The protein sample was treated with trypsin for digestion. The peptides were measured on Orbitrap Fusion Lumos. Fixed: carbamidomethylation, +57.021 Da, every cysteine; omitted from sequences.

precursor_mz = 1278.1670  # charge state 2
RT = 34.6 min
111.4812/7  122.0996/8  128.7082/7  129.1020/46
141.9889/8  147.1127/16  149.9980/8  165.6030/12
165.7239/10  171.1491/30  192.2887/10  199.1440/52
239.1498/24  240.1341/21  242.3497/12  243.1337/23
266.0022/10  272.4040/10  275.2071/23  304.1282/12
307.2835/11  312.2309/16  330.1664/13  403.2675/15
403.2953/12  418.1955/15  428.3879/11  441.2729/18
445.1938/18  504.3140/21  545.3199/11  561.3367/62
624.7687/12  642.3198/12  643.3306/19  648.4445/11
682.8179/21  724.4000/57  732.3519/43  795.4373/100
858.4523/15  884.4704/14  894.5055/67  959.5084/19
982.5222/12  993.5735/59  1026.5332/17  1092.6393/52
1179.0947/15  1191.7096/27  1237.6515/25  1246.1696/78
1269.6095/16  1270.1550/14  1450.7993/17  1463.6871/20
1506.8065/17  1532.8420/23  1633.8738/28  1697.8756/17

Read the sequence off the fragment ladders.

A precursor at m/z 1278.1670 with charge 2+ means a neutral mass of 2554.319 Da.

y series | from C-terminus | start H2O + H+ (19.018):
y1 147.1127: +128.0949 = K
y2 275.2071: +128.0944 = K
y3 403.2675: +128.0604 = Q
y4 504.3140: +101.0465 = T
y5 561.3367: +57.0227 = G
y6 724.4000: +163.0633 = Y
y7 795.4373: +71.0373 = A
y8 894.5055: +99.0682 = V
y9 993.5735: +99.0680 = V
y10 1092.6393: +99.0658 = V
y11 1191.7096: +99.0703 = V
y ion 1697.8756: +506.1660 = an unassigned stretch
Difference between MH+ and the last y ion: 857.45 = an unassigned stretch

We read the b series from the N-terminus, starting from a proton (1.007):
b2 199.1440: +198.1367 = perhaps V + V
b3 312.2309: +113.0869 = L/I
b4 441.2729: +129.0420 = E
b6 643.3306: +202.0577 = a gap that could be A + M, or D + S
b8 858.4523: +215.1217 = a gap that could be K + S
b9 959.5084: +101.0561 = T
b ion 1463.6871: +504.1787 = an unassigned stretch

b 959.5084 plus y 1191.7096 differs from the neutral mass plus two protons by 405.12 = an unassigned stretch

Sequence with mass gaps: [198.1367 Da]LE[202.0577 Da][215.1217 Da]T[405.12 Da]VVVVAYGTQKK. L stands for leucine or isoleucine, which have the same mass.

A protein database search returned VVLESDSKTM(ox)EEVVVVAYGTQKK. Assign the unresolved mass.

198.1367 = VV (calculated 198.137)
202.0577 = SD (calculated 202.059)
215.1217 = SK (calculated 215.127)
405.12 = M(ox)EE (calculated 405.121)
Calculated mass 2554.320 Da; observed 2554.319 Da.

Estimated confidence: 99%
Fragment ions: 129.10: y1-H2O, 147.11: y1, 171.15: a2, 199.14: b2, 243.13: LE internal, 275.21: y2, 312.23: b3, 330.17: LES internal, 403.27: y3, 418.20: SDSK internal, 441.27: b4, 445.19: LESD internal, 504.31: y4, 561.34: y5, 643.33: b6, 682.82: b12^2, 724.40: y6, 732.35: b13^2, 795.44: y7, 858.45: b8, 894.51: y8, 959.51: b9, 993.57: y9, 1092.64: y10, 1179.09: y21^2, 1191.71: y11, 1246.17: precursor-CH4SO^2, 1463.69: b13, 1532.84: y14-CH4SO, 1633.87: y15-CH4SO, 1697.88: y15